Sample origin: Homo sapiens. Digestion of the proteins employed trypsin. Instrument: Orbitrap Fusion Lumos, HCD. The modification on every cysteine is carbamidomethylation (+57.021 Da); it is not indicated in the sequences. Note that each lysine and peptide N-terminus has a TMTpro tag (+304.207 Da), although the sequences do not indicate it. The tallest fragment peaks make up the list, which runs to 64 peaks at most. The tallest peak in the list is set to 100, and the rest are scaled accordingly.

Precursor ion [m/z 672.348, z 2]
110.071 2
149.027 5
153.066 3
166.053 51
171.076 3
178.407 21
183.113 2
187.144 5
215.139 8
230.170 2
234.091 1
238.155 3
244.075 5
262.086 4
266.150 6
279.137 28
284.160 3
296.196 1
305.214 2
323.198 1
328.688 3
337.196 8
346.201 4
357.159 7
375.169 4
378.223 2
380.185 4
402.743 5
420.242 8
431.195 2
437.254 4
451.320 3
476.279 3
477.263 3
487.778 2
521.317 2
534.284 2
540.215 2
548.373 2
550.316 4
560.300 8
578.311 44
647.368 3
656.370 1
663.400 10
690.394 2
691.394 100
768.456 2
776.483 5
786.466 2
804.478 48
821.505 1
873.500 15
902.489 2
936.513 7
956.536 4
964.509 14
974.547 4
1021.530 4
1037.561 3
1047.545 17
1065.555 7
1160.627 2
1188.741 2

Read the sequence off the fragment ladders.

The precursor has m/z 672.348 and charge 2+, which gives a neutral mass of 1342.681 Da.

y series, reading in from the C-terminus, initial value water plus a proton (19.018):
y1 166.053: +147.035 = M(+15.99)
y2 279.137: +113.084 = L/I
y3 380.185: +101.048 = T
y4 540.215: +160.030 = C(+57.02)
How far from the last y ion to MH+? 803.47 = an open gap

b ions: N-terminus first, starting mass one proton (1.007):
b1 420.242: +419.235 = D with the terminal +304.21
b2 477.263: +57.021 = G
b3 578.311: +101.048 = T
b4 691.394: +113.083 = L/I
b5 804.478: +113.084 = L/I
b6 964.509: +160.031 = C(+57.02)
b7 1065.555: +101.046 = T
Subtract the last b ion from the whole peptide (MH+, less water): 260.12 = a gap that fits L/I + M(+15.99), or P + Y (order open)

The match is DGTILCTLM(ox) (calculated mass 1342.680 Da). Caveat: nothing in these steps tells L from I.

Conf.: 0.99
Explained peaks: 166.053 y1 | 215.139 y2-CH4SO | 234.091 int CT-CO | 244.075 int CT-H2O | 262.086 int CT | 279.137 y2 | 305.214 tag ion | 357.159 int LCT-H2O | 375.169 int LCT | 380.185 y3 | 420.242 b1 | 477.263 b2 | 540.215 y4 | 550.316 a3 | 560.300 b3-H2O | 578.311 b3 | 663.400 a4 | 691.394 b4 | 776.483 a5 | 786.466 b5-H2O | 804.478 b5 | 936.513 a6 | 964.509 b6 | 1037.561 a7 | 1047.545 b7-H2O | 1065.555 b7 | 1160.627 b8-H2O